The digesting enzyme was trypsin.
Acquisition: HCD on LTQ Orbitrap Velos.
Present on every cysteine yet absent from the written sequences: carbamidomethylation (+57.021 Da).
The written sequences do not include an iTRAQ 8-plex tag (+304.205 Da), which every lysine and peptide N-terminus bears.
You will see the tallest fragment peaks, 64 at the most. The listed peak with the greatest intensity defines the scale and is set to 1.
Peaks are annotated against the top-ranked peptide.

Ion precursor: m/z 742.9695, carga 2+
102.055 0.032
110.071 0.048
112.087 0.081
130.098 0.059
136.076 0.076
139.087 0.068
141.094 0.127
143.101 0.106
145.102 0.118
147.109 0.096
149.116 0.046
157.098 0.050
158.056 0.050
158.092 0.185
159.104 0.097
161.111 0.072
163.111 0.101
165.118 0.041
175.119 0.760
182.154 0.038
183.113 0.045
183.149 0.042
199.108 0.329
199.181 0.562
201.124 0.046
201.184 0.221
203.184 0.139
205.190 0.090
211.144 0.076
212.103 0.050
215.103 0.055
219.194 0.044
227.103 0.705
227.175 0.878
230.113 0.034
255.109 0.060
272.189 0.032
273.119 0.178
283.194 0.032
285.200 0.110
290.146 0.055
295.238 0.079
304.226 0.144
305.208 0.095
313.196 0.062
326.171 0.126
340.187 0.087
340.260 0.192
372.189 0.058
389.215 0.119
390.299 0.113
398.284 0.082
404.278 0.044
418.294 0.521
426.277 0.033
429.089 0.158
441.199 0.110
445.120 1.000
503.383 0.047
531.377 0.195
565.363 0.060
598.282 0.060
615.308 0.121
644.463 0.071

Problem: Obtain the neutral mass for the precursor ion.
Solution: Take the m/z, subtract 1.00728, multiply what remains by 2, and you get 1483.924 Da.

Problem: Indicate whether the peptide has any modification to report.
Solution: None.

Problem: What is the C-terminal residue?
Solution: R, that is, arginine.

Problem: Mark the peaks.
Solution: 102.055 immonium E | 112.087 immonium R-NH3 | 158.092 y1-NH3 | 175.119 y1 | 273.119 y2-NH3 | 290.146 y2 | 305.208 tag ion | 326.171 internal PEV | 340.187 internal LPE | 340.260 internal LLL | 372.189 y3-NH3 | 389.215 y3 | 390.299 a1 | 418.294 b1 | 441.199 internal PEVD | 503.383 a2 | 531.377 b2 | 598.282 y5-NH3 | 615.308 y5 | 644.463 b3

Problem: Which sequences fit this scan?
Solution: LLLLLPEVDR
Estimated probability: 0.99

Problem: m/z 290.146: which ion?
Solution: You are looking at y2 at m/z 290.146, which corresponds to the last 2 residues (DR), charge 1+.

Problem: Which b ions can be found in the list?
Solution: b1, b2 and b3.

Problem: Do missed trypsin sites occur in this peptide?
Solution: None.